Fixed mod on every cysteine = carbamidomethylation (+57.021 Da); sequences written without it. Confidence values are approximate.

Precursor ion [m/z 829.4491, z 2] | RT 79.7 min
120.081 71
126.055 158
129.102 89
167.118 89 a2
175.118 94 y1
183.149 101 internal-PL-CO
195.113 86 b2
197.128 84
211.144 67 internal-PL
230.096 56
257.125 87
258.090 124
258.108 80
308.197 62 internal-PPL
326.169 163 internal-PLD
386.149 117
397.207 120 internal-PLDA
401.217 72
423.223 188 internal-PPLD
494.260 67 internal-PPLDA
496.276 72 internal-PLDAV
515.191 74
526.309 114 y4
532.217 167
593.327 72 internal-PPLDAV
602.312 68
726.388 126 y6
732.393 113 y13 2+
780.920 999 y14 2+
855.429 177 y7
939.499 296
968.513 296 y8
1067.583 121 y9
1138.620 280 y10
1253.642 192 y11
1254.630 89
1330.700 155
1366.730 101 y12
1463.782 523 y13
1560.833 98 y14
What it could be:
#1 PPPLDAVIEAEHTLR (99%)
Calculated mass: 1656.8835 Da
Precursor error: +0.1 ppm
Explained intensity: 71%
Source protein: ATP-dependent RNA helicase A (DHX9, Q08211)
Precursor neutral mass: 1656.884 Da

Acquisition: Organism of origin: Homo sapiens. Sample conditions: clinical group: histologically normal; time: adult; material: retina; extract: basic reversed-phase peptide fractionation; method: basic reversed-phase fractionation, LTQ Orbitrap Elite; fraction: 08. Frag. method: HCD.